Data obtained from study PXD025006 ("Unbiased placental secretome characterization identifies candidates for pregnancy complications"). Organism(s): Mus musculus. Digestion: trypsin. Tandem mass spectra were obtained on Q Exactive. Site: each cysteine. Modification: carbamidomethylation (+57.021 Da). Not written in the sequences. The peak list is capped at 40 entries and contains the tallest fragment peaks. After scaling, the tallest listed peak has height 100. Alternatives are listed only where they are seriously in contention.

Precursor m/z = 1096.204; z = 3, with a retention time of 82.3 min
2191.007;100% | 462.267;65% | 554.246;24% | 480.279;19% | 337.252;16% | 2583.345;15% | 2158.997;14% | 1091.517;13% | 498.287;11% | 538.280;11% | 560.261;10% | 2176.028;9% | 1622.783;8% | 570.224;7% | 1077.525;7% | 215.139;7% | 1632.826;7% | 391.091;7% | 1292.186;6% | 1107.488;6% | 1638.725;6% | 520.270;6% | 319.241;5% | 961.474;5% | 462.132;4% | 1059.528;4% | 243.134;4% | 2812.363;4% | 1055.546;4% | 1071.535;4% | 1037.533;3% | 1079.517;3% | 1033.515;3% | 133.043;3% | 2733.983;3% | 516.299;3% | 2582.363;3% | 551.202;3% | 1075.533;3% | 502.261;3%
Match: ELACDDPEAEQVALLAVDYLN(+0.98)NHLLQGFK - outside chance or ELACDDPEAEQVALLAVDYLNN(+0.98)HLLQGFK - outside chance
Observed mass: 3285.590 Da
Assigned peaks, taking the likeliest candidate: imm(C(cam)) = 133.043 | a2 = 215.139 | b2 = 243.134 | y23^2+ = 1292.186 | y14 = 1632.826 | y23 = 2583.345